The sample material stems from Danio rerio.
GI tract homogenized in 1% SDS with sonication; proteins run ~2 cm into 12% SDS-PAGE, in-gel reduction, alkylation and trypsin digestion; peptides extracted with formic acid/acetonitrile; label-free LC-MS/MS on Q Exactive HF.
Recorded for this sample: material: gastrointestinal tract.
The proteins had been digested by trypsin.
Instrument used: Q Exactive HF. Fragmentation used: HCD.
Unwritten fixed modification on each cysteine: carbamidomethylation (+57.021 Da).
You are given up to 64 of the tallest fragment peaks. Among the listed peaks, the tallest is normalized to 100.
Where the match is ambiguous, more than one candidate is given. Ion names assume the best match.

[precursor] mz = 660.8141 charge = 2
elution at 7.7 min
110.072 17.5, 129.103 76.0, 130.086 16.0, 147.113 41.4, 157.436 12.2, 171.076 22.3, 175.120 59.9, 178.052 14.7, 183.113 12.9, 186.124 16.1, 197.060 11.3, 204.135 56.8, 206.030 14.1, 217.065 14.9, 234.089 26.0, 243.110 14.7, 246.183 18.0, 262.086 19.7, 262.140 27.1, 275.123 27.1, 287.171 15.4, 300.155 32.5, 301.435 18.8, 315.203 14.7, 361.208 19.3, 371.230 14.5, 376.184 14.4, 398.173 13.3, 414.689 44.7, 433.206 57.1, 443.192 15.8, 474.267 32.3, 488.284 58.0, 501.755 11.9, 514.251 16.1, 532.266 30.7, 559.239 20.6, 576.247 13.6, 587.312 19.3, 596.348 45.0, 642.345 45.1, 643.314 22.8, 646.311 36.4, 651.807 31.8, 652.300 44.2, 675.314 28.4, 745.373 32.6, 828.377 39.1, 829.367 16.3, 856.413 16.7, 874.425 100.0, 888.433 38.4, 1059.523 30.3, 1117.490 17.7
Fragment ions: 147.113 is y1 +K, 204.135 is y2 +G, 376.184 is y4 +GD, 433.206 is y5 +G, 532.266 is y6 +V, 646.311 is y7 +N, 745.373 is y8 +V, 874.425 is y9 +E, 501.755 is y10(2+) +K, 1059.523 is y11 +G, 262.086 is b2 +CT, 576.247 is b5 +GKE, 675.314 is b6 +V, 888.433 is b8 +NV, 1117.490 is b11 +GGD, 129.103 is y1-18, 130.086 is y1-17, 186.124 is y2-18, 856.413 is y9-18, 234.089 is a2, 651.807 is precursor-18(2+), 652.300 is precursor-17(2+), 287.171 is internal TGK
Hits:
1. CTGKEVNVGGDGK	99%
PTMs: only the fixed ones
Precursor mass error: -0.2 ppm
Matched intensity: 51%
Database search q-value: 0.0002
Protein's organism: Danio rerio
Observed mass: 1319.614 Da
Residues whose order the peaks leave open: C1-T2, G10-D11